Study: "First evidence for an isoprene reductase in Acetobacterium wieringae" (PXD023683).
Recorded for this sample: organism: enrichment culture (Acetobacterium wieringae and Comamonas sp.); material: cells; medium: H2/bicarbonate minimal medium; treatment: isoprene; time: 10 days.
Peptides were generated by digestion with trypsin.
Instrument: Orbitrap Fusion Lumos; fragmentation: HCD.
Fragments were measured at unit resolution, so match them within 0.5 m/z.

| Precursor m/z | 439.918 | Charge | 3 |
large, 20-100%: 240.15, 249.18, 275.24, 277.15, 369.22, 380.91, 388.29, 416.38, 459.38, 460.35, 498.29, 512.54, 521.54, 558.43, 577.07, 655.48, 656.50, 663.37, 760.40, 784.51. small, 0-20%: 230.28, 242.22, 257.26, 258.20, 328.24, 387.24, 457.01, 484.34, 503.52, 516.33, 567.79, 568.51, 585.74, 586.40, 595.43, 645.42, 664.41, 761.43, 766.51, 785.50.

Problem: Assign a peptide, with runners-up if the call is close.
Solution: FEEKEPVALKK
Match confidence: high
Could also be: nothing close

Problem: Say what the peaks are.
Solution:
ion	m/z
y4^2+	230.28
a2	249.18
y2-H2O	257.26
y2-NH3	258.20
y2	275.24
b2	277.15
y6^2+	328.24
b6^2+	380.91
y3	388.29
y8^2+	457.01
y4	459.38
y4 13C	460.35
b4-H2O	516.33
y9^2+	521.54
y5	558.43
y6	655.48
y6 13C	656.50
b5	663.37
b5 13C	664.41
b6	760.40
b6 13C	761.43
y7-H2O	766.51
y7	784.51
y7 13C	785.50

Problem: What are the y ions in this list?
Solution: y2, y3, y4, y5, y6, y7, y8 and y9.

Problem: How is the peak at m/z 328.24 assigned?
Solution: It is y6^2+ at m/z 328.24: the last 6 residues (PVALKK), charge 2+.

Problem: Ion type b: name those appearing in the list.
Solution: b2, b5 and b6.